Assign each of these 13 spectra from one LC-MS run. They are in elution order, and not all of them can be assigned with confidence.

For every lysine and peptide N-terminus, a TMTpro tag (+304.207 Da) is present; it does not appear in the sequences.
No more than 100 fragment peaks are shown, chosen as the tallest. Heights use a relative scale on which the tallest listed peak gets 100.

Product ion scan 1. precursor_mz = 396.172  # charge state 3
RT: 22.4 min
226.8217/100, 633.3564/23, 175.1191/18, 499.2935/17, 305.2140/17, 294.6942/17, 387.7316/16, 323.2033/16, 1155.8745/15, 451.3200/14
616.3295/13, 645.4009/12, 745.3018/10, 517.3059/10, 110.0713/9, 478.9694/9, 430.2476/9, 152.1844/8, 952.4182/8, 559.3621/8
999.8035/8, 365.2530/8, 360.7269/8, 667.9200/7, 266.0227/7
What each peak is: none
Candidates, best first: unknown

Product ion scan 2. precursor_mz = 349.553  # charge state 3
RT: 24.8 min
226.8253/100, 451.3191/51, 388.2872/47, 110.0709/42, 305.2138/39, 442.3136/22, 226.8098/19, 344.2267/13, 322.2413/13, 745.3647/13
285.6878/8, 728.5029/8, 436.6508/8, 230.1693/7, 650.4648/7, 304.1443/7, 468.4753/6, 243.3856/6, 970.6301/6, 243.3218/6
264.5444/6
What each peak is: none
Candidates, best first: no confident match

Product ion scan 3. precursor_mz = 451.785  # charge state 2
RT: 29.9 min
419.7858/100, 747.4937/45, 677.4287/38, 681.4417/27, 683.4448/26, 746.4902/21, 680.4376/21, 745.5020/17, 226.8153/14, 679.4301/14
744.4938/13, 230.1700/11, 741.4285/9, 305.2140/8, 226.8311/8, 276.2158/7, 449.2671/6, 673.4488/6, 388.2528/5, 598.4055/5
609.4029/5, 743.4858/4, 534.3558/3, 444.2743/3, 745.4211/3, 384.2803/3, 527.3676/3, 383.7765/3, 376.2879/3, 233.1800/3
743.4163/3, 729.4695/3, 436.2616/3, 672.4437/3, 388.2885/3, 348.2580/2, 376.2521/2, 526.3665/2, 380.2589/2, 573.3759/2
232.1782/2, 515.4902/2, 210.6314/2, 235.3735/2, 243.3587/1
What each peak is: none
Candidates, best first: unidentified

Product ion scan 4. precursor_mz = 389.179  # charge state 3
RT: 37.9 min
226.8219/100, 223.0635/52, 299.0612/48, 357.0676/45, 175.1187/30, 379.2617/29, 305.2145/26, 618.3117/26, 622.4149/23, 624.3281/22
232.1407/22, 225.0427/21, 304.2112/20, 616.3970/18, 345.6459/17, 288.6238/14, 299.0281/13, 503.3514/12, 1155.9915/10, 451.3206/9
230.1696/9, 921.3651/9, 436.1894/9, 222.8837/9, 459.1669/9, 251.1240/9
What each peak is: none
Candidates, best first: no peptide assigned

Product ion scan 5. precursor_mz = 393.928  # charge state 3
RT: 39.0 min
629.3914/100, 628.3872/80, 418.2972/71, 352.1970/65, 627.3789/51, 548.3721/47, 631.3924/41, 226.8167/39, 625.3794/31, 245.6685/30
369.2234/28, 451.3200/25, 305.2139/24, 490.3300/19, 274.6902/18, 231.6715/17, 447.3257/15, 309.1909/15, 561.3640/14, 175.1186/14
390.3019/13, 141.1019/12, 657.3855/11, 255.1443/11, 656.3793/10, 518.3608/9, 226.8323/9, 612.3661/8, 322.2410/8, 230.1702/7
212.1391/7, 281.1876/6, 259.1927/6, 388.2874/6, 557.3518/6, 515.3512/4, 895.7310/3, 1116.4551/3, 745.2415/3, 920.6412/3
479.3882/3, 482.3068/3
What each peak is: none
Candidates, best first: no reliable match

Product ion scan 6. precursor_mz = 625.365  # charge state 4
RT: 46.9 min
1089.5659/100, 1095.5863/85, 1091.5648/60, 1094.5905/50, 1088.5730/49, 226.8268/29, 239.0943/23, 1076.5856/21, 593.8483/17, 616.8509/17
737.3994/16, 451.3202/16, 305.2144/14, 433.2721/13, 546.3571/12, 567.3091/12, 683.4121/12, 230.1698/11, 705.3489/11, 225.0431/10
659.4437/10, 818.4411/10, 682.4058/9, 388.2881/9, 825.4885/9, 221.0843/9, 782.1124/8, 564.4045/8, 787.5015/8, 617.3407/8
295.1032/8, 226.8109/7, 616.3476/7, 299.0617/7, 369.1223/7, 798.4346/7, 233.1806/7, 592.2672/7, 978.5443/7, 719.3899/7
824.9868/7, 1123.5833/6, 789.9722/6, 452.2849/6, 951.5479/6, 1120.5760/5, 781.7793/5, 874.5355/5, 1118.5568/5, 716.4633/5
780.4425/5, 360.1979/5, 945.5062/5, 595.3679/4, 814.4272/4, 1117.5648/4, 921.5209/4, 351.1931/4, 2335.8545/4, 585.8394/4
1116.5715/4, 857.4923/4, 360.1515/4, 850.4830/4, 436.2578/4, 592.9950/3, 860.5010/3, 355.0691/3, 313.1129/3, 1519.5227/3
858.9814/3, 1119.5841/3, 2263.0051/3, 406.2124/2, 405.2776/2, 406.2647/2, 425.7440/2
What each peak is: y1 at 451.3202, y2 at 564.4045, y6 at 951.5479, y10++ at 824.9868, b1 at 406.2647, b4 at 737.3994, b5 at 850.4830, b6 at 921.5209, b7 at 978.5443, b11+++ at 592.9950, b4-H2O at 719.3899, tag ion at 305.2144, y10++ isotope at 825.4885
Candidates, best first:
- TETTIAGHKDNSALK (prob. 0.90)
Elemental formula: C90[13C]21H187N23[15N]6O34
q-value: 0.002
Protein: Uncharacterized protein (Bd2223, Q6ML03)
Position in protein: 423-437

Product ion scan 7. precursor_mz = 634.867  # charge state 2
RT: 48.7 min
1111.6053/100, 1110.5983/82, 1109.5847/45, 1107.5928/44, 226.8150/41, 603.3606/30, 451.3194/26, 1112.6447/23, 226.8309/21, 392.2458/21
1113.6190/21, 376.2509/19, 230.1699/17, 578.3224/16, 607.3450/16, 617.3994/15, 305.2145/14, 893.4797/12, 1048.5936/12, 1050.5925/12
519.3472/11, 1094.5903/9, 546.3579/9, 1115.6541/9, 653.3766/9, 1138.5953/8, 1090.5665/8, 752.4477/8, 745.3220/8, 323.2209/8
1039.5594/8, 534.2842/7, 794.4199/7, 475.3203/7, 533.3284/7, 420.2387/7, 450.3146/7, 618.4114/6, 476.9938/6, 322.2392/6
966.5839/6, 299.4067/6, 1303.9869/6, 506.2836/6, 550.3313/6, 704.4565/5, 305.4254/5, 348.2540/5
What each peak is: y7 at 794.4199, y8 at 893.4797, b1 at 376.2509, b2 at 475.3203, b3 at 546.3579, b4 at 617.3994, a1 at 348.2540, tag ion at 305.2145
Candidates, best first:
- AVAATQFTR (prob. 0.65)
- anything else (prob. 0.35)

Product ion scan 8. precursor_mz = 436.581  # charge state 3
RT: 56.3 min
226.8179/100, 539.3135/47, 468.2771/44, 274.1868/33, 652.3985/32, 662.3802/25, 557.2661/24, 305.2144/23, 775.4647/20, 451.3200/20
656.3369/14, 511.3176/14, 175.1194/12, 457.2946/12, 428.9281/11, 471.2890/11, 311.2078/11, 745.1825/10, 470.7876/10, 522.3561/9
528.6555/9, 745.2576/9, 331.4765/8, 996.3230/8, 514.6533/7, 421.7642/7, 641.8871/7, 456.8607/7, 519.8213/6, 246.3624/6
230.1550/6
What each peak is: none
Candidates, best first: none found

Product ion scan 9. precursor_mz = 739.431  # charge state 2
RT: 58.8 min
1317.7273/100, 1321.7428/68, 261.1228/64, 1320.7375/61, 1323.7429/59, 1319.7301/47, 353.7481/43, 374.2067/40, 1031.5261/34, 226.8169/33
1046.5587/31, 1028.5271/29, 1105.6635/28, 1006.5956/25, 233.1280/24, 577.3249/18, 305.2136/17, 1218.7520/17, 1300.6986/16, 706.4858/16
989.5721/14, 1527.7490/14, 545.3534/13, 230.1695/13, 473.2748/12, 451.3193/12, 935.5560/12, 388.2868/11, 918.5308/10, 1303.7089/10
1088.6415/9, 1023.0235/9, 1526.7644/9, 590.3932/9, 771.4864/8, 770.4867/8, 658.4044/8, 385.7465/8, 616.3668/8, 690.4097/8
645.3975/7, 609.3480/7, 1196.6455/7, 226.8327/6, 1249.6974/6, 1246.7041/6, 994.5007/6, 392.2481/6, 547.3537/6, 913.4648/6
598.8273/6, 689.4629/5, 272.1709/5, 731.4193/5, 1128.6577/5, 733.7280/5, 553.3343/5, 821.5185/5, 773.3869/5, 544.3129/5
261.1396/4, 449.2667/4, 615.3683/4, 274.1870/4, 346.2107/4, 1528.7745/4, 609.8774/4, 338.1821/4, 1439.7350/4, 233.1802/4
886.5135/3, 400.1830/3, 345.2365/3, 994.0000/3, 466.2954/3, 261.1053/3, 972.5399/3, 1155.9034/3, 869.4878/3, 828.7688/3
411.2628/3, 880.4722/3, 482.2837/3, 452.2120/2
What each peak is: none
Candidates, best first: none found

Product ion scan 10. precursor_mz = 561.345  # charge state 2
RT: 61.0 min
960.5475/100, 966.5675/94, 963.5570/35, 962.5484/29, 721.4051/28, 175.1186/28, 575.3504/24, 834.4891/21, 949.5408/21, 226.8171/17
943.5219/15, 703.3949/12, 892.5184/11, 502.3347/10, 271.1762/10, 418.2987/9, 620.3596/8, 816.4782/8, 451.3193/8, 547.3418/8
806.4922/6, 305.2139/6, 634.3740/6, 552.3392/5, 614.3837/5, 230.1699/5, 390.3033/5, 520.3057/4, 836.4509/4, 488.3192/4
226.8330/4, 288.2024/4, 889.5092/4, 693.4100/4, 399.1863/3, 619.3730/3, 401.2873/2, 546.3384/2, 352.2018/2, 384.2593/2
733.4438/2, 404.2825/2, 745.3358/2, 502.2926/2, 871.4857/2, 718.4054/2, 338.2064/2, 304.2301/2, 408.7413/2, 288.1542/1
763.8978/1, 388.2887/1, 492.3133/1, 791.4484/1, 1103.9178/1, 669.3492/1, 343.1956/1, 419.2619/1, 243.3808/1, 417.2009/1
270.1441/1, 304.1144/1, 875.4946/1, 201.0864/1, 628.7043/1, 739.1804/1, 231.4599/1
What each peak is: y1 at 175.1186, y2 at 288.2024, y3 at 401.2873, y4 at 488.3192, y5 at 575.3504, b1 at 418.2987, b2 at 547.3418, b3 at 634.3740, b4 at 721.4051, b5 at 834.4891, y2-NH3 at 271.1762, y3-NH3 at 384.2593, b4-H2O at 703.3949, b5-H2O at 816.4782, a1 at 390.3033, a4 at 693.4100, a5 at 806.4922, parent-H2O++ at 552.3392, int SSI-H2O at 270.1441, int SSI at 288.1542, int ESS at 304.1144, int ESSI at 417.2009, tag ion at 305.2139
Candidates, best first:
- IESSILR (prob. 0.95)
Elemental formula: C43[13C]7H89N11[15N]2O15
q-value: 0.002
Protein: Probable Enterochelin esterase (Bd1622, Q6MMK6)
Position in protein: 25-31

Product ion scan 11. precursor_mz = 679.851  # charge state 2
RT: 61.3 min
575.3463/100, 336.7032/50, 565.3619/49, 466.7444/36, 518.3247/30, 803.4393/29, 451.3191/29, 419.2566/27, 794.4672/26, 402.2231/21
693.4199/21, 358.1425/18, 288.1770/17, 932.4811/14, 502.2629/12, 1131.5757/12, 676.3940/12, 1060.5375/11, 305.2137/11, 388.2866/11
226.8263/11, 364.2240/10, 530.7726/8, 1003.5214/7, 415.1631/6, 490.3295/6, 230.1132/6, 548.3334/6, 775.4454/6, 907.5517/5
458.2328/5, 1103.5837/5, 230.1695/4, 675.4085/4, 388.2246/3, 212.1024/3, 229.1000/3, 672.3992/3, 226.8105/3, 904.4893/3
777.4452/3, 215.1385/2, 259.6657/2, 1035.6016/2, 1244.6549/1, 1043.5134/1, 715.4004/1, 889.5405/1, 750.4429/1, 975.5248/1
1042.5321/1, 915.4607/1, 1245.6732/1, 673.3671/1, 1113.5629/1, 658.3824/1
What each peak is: none
Candidates, best first: unassigned
Some peaks fit a peptide that may have been co-isolated: NVGPMEAGALTQNK [z=3] - y1 at 451.3191, b2 at 518.3247, y2 at 565.3619, b3 at 575.3463, b4 at 672.3992, y3 at 693.4199, y4 at 794.4672, b5 at 803.4393, y5 at 907.5517, b6 at 932.4811, b7 at 1003.5214, b8 at 1060.5375, b9 at 1131.5757, b10 at 1244.6549

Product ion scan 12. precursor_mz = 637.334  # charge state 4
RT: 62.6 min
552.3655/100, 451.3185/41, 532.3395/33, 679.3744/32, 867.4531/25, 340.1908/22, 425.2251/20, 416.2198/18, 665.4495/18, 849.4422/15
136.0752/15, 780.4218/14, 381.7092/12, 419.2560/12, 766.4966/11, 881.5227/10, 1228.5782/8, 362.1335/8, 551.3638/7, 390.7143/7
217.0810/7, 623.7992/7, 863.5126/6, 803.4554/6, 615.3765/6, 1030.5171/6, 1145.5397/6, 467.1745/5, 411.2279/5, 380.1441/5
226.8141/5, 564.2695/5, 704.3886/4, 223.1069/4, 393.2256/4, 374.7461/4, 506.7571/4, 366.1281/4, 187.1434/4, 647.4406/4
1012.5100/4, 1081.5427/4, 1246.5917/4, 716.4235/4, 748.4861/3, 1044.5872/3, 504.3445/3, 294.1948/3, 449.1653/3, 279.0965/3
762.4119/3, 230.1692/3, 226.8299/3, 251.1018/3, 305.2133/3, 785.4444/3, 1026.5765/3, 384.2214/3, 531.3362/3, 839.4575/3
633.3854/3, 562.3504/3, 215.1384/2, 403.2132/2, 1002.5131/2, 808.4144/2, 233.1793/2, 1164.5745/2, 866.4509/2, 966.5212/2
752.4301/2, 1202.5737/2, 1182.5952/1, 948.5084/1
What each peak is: none
Candidates, best first: unidentified
Some peaks fit a peptide that may have been co-isolated: NLM[Oxidation]TSYDTLTK [z=3] - y1 at 451.3185, b2 at 532.3395, y2 at 552.3655, y3 at 665.4495, b3 at 679.3744, y4 at 766.4966, b4 at 780.4218, b5 at 867.4531, y5 at 881.5227, b6 at 1030.5171, y6 at 1044.5872, b7 at 1145.5397, b8 at 1246.5917

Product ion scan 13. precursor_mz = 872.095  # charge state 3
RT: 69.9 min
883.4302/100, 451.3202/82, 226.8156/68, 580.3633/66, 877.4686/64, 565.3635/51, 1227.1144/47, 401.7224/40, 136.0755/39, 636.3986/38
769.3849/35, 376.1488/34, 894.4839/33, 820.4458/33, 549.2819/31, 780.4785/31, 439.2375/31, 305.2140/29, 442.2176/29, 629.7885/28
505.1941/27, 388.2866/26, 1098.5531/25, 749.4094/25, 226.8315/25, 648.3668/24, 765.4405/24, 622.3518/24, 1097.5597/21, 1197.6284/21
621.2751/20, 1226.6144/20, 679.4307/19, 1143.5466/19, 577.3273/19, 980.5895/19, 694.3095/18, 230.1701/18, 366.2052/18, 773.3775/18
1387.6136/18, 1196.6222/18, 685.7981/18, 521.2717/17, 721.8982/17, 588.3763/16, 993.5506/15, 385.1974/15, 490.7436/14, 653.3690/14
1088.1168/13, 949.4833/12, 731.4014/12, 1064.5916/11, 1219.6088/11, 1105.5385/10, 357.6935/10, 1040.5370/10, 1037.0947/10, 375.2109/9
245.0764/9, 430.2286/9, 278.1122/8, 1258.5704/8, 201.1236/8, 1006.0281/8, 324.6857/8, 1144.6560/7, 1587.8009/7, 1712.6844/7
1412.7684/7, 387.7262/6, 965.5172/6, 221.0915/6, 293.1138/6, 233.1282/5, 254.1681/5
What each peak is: none
Candidates, best first: unknown

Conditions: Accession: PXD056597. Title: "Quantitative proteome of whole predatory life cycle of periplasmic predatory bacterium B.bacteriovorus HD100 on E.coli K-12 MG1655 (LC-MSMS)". The biological material was derived from Bdellovibrio bacteriovorus HD100. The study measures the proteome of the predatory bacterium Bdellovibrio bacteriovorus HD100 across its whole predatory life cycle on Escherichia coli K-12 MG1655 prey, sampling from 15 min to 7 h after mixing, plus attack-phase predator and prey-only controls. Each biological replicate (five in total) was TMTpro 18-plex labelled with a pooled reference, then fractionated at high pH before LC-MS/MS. The sample: strain: HD100 and K-12 MG1655; material: cell pellet; genotype: wild type; medium: Ca/HEPES buffer. The protease here was trypsin. Instrument for these spectra: Orbitrap Fusion Lumos.